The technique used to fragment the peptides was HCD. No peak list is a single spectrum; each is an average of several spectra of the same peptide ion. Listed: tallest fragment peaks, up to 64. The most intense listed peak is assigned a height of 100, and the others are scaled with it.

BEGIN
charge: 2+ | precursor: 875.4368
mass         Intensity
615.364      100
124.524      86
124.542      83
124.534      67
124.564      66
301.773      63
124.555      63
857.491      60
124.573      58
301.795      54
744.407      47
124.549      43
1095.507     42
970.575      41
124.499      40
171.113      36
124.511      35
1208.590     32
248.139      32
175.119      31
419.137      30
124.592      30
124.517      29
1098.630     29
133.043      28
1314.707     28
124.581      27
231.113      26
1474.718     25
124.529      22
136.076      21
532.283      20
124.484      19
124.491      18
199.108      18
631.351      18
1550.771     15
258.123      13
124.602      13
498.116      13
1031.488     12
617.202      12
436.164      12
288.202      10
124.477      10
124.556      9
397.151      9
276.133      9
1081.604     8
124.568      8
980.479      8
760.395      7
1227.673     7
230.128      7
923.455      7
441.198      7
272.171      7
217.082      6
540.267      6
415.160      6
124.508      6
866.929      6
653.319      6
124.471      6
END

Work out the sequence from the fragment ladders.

Precursor m/z 875.4368, charge 2+, neutral mass 1748.859 Da.

Reading from the C-terminal end, the y series starts at water plus a proton (19.018):
y1 175.119: +156.101 = R
y2 288.202: +113.083 = L/I
y? 615.364: +327.162 = a gap, not read here
y? 744.407: +129.043 = E
y? 857.491: +113.084 = L/I
y? 970.575: +113.084 = L/I
y? 1098.630: +128.055 = Q
y? 1227.673: +129.043 = E
y? 1314.707: +87.034 = S
Mass difference, last y ion to MH+: 435.16 = a gap, not read here

Beginning at a proton (1.007), read the b ions from the N-terminus:
b2 276.133: +275.126 = a gap that fits F + Q, or K + M(+15.99) (order open)
b? 436.164: +160.031 = a gap that fits C + G (order open)

These singly charged ions give only part of the sequence: <275.126><160.031>SEQLLE<327.162>LR. L = Leu or Ile.

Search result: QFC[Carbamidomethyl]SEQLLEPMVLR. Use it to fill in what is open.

- QF: calculated 275.127, observed 275.126
- C[Carbamidomethyl]: calculated 160.031, observed 160.031
- PMV: calculated 327.162, observed 327.162
Peptide mass: 1748.859 Da (calculated).

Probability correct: 0.99
Peak identities: 615.364 -> y5; 857.491 -> y7; 744.407 -> y6; 970.575 -> y8; 248.139 -> a2; 175.119 -> y1; 419.137 -> b3-NH3; 1098.630 -> y9; 133.043 -> imm(C(cam)); 1314.707 -> y11; 258.123 -> b2-H2O; 436.164 -> b3; 288.202 -> y2; 276.133 -> b2; 1081.604 -> y9-NH3; 1227.673 -> y10; 866.929 -> precursor-NH3++